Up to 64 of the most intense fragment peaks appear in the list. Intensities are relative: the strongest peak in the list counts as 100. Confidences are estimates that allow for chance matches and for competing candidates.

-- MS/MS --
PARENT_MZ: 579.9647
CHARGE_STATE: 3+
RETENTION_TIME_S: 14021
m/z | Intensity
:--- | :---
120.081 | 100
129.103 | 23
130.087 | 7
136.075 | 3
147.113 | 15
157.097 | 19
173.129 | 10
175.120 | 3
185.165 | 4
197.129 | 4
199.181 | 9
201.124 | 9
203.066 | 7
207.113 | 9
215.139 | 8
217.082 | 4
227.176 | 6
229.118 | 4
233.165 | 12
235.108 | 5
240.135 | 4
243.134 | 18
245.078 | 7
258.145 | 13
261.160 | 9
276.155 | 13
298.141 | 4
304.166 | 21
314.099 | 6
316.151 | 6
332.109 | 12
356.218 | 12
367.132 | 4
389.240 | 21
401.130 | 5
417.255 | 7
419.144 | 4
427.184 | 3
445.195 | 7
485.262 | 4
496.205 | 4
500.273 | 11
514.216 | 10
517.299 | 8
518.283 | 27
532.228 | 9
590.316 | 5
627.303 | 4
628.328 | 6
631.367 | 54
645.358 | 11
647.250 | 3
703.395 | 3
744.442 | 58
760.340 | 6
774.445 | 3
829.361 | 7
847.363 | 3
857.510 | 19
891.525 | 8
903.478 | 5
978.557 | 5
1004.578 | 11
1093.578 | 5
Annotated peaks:
147.113,y1 +K
276.155,y2 +E
389.240,y3 +L
518.283,y4 +E
631.367,y5 +I
744.442,y6 +L
891.525,y7 +F
978.557,y8 +S
1093.578,y9 +D
201.124,b2 +LS
316.151,b3 +D
445.195,b4 +E
532.228,b5 +S
760.340,b7 +LD
847.363,b8 +S
129.103,y1-H2O
130.087,y1-NH3
258.145,y2-H2O
500.273,y4-H2O
298.141,b3-H2O
427.184,b4-H2O
514.216,b5-H2O
627.303,b6-H2O
829.361,b8-H2O
173.129,a2
199.181,int LI-CO
203.066,int SD
207.113,int SF-CO
215.139,int IE-CO
217.082,int ES
227.176,int LI
229.118,int LD
233.165,int FL-CO
235.108,int SF
243.134,int IE
245.078,int DE
261.160,int FL
314.099,int SDE-H2O
332.109,int SDE
356.218,int LIE
419.144,int SDES
485.262,int IELE
120.081,imm(F)
Putative IDs:
  LSDESLDSFLIELEK (99%)
Molecular formula: C77H124N16O29 | Precursor mass error: +0.1 ppm | Bond coverage: 13 of 14 | Organism: Homo sapiens | Order not shown by the fragments: L1-S2

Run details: The sample was obtained from Homo sapiens. Experimental condition: material: high-grade serous ovarian tumour tissue; clinical group: high-grade serous ovarian cancer. The protein sample was treated with trypsin for digestion. The technique used to fragment the peptides was HCD.